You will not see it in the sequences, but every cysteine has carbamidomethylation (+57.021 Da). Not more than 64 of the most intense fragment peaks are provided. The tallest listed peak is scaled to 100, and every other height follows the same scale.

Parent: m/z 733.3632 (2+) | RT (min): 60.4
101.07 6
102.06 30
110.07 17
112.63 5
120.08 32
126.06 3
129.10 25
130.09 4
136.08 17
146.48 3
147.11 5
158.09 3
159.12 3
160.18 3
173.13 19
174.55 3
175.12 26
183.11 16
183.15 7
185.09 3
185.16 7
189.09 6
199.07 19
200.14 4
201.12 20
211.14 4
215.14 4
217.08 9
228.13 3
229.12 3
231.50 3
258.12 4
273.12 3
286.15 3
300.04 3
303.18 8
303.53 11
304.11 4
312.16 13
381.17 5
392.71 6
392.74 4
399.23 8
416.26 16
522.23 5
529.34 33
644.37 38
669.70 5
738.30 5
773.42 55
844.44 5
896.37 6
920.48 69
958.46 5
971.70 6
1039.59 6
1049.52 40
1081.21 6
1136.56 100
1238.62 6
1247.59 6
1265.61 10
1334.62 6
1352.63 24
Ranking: {"LSESEFEDILQR": "99%"}
Chemical formula: C63H100N16O24
Monoisotopic mass: 1464.7096 Da
Share of listed intensity explained: 74%
Backbone bonds with an ion: 11 of 11
Source protein: Cleavage and polyadenylation specificity factor subunit 6 (A0A3Q0KKB8)
Residues: 359-370
Protein's organism: Schistosoma mansoni
Labelled peaks: 101.07 is immonium Q, 102.06 is immonium E, 120.08 is immonium F, 158.09 is y1-NH3, 173.13 is a2, 175.12 is y1, 183.11 is b2-H2O, 189.09 is int(SE-CO), 199.07 is int(SE-H2O), 201.12 is b2, 217.08 is int(SE), 229.12 is int(DI), 286.15 is y2-NH3, 303.18 is y2, 304.11 is int(SES), 312.16 is b3-H2O, 399.23 is y3-NH3, 416.26 is y3, 529.34 is y4, 644.37 is y5, 773.42 is y6, 920.48 is y7, 1049.52 is y8, 1136.56 is y9, 1247.59 is y10-H2O, 1265.61 is y10, 1334.62 is y11-H2O, 1352.63 is y11

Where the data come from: Sample source (organism): Schistosoma mansoni. Experimental condition: material: esophageal fragment; time: adult, 45 days after mouse infection. The digesting enzyme was trypsin.